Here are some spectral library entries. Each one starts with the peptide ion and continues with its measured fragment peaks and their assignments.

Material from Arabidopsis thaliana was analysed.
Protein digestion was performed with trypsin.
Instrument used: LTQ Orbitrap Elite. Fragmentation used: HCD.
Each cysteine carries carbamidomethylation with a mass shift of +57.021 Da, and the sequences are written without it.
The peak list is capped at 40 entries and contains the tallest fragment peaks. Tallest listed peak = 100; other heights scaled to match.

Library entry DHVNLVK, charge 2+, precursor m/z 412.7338
110.0710,29% = immonium H
120.0807,8%
129.1022,50% = y(1)-H2O
130.0862,60% = y(1)-NH3
136.0756,8%
147.1128,61% = y(1)
166.0609,8%
173.1294,6%
175.1188,9%
200.1394,5% = int NL-CO
214.1189,28% = int VN
225.0982,25% = a(2)
228.1344,8% = int NL
235.0824,11% = b(2)-H2O
236.0664,19%
237.1379,6%
246.1811,16% = y(2)
253.0932,100% = b(2)
268.1404,8%
327.2025,20% = int VNL
334.1497,9% = b(3)-H2O
351.1769,7% = int HVN
352.1609,45% = b(3)
355.2223,6% = y(6)²⁺
379.1719,14%
390.2065,5%
438.2073,9% = a(4)
448.1926,13% = b(4)-H2O
449.1791,5% = b(4)-NH3
464.2618,10% = int HVNL
466.2039,84% = b(4)
473.3109,5% = y(4)
492.2565,6%
508.2531,5%
537.2783,11%
551.2927,15% = a(5)
561.2767,6% = b(5)-H2O
565.2723,19%
572.3769,10% = y(5)
579.2880,29% = b(5)
P(correct): 99%

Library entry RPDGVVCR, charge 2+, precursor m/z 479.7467
110.0711,20%
112.0871,36% = immonium R-NH3
120.0809,32%
129.1024,53%
133.0435,29% = immonium C(cam)
157.1086,42% = y(1)-H2O
158.0925,40% = y(1)-NH3
167.0460,16%
171.1128,24%
175.1193,100% = y(1)
181.0978,21%
184.0717,36%
185.0563,21%
199.1076,24%
202.0826,39%
230.0782,21%
253.1777,37%
254.1614,21% = b(2)
303.1758,23%
318.1233,53% = y(2)-NH3
369.1866,55% = b(3)
431.2366,50%
450.2235,18%
471.2358,97% = precursor-NH3²⁺
497.2829,20% = a(5)
508.2510,18% = b(5)-NH3
525.2787,41% = b(5)
530.3054,75%
579.3253,23%
590.3084,100% = y(5)
596.3529,33% = a(6)
607.3207,17% = b(6)-NH3
624.3459,35% = b(6)
631.3526,75%
688.3043,17% = y(6)-NH3
705.3331,38% = y(6)
711.3825,16%
728.4056,83%
785.3687,17% = y(7)-NH3
802.3878,78% = y(7)
P(correct): 99%

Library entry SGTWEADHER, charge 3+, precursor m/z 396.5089
110.0711,25% = immonium H
113.0710,8%
117.0657,27% = a(2)
129.0657,13%
129.1022,22%
130.0651,25%
132.0809,18%
136.0754,13%
145.0607,24% = b(2)
147.1131,13%
159.0763,10% = int GT
159.0916,100% = immonium W
170.0601,24%
173.0921,8%
173.1289,14%
175.1191,48% = y(1)
181.0977,10%
187.0858,11%
200.1037,12%
216.1016,18%
221.1143,23% = y(3)²⁺
225.1020,19%
253.0939,9% = int DH
260.1394,24% = int TW-CO
278.6269,10% = y(4)²⁺
288.1349,12% = int TW
299.1511,12%
304.1615,25% = y(2)
314.1454,15% = y(5)²⁺
327.1456,10%
361.4933,8%
369.6613,35% = y(6)-H2O²⁺
424.1913,9% = y(3)-NH3
441.2203,79% = y(3)
463.1938,33% = y(7)-NH3²⁺
556.2488,26% = y(4)
627.2849,54% = y(5)
738.3179,11% = y(6)-H2O
756.3284,55% = y(6)
942.3969,9%
P(correct): 90%

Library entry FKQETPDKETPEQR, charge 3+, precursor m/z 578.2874
110.0714,8%
120.0812,23% = immonium F
129.1024,100%
130.0862,6%
133.0610,13%
136.0760,9%
147.1133,6%
175.1196,11% = y(1)
187.1077,5%
213.0702,9%
213.0877,8%
222.1230,4%
226.1194,7%
230.1135,6%
240.0997,8%
241.0643,6%
242.1508,11%
244.0941,6%
258.1093,8%
276.1713,8% = b(2)
303.1779,17% = y(2)
341.1476,6%
357.2122,13%
529.2738,34% = y(4)
541.2728,7% = y(9)-H2O²⁺
571.2697,5%
586.2977,5%
600.8017,7% = y(10)²⁺
630.3234,19% = y(5)
630.7332,5%
720.8347,8% = y(12)-NH3²⁺
751.3332,6%
759.3692,20% = y(6)
850.3904,6%
887.4570,13% = y(7)
890.4445,5%
941.8937,4%
1002.4891,7% = y(8)
1099.5458,12% = y(9)
1359.6591,5%
P(correct): 99%